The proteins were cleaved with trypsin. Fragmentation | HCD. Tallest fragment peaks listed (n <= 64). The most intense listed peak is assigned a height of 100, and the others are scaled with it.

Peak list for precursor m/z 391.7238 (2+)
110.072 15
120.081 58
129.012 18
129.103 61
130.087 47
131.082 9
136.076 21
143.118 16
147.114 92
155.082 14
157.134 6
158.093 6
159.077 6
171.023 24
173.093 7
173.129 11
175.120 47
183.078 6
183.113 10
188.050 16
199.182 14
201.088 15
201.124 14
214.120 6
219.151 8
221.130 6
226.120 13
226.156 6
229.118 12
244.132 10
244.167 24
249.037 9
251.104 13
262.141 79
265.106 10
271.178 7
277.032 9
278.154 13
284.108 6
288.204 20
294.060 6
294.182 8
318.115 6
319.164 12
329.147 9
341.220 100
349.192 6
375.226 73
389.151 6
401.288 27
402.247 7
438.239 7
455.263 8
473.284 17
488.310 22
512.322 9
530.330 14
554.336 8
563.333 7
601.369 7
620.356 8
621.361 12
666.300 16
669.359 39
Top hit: IDVNPPK
Assignment confidence: very strong, 99%
Also possible: none
Mods: none | Chemical formula: C35H59N9O11 | Precursor error: -0.5 ppm | Backbone bonds with an ion: 6 of 6 | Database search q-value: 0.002 | Order not shown by the fragments: none
Explained peaks: y3 at 341.220 | y1 at 147.114 | y1-H2O at 129.103 | y1-NH3 at 130.087 | y6 at 669.359 | y2 at 244.167 | a2 at 201.124 | b2 at 229.118 | int DVN at 329.147 | y4 at 455.263 | y5 at 554.336 | y4-NH3 at 438.239 | y2-H2O at 226.156